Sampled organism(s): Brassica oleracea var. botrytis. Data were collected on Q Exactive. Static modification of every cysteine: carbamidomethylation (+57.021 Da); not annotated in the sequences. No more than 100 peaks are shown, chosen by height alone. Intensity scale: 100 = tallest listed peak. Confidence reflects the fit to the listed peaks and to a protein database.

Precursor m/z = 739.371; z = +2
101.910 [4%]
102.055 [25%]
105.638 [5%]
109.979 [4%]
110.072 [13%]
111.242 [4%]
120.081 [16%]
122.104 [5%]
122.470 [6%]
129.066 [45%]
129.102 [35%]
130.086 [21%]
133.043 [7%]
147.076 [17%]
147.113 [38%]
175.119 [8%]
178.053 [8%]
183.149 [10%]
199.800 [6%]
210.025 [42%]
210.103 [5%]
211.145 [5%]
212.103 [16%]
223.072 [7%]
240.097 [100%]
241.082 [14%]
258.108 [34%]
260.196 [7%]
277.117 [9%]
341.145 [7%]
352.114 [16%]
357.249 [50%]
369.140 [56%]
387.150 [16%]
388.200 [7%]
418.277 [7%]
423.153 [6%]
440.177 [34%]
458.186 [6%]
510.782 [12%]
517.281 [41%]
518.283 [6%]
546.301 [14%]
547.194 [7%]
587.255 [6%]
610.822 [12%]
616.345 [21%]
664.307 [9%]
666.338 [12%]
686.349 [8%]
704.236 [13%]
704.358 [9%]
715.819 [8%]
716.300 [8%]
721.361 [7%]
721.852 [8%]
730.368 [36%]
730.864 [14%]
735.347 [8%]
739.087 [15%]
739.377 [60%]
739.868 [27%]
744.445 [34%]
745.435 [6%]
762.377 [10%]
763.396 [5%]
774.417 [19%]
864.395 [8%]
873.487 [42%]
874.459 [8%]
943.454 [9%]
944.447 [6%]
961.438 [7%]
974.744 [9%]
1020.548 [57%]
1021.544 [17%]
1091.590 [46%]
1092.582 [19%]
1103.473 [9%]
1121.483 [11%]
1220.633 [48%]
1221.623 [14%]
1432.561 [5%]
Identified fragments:
102.055 → a1+
120.081 → immonium F
129.102 → y1-H2O+
130.086 → y1-NH3+
133.043 → immonium C(cam)
147.113 → y1+
183.149 → int(PL-CO)
211.145 → int(PL)
240.097 → b2-H2O+
241.082 → b2-NH3+
258.108 → b2+
260.196 → y2+
277.117 → int(FE)
357.249 → y3+
369.140 → b3-H2O+
387.150 → b3+
388.200 → int(KVC)
440.177 → b4-H2O+
458.186 → b4+
510.782 → y8++
517.281 → y4+
518.283 → y4+ M+1
546.301 → y9++
587.255 → b5-H2O+
610.822 → y10++
616.345 → y5+
716.300 → b6-H2O+
730.368 → p-H2O++
730.864 → p-H2O++ M+1
739.377 → p++
739.868 → p++ M+1
744.445 → y6+
745.435 → y6+ M+1
873.487 → y7+
943.454 → b8-H2O+
944.447 → b8-H2O+ M+1
1020.548 → y8+
1021.544 → y8+ M+1
1091.590 → y9+
1092.582 → y9+ M+1
1103.473 → b9-H2O+
1121.483 → b9+
1220.633 → y10+
1221.623 → y10+ M+1
Proposed peptide: EQEAFEKVCPLK
Conf.: 99%
Chemical formula: C65H104N16O21S
Calculated mass: 1476.7283 Da
Bonds covered: 10 of 11
Precursor neutral mass: 1476.727 Da
Residues the ladder does not order: E1-Q2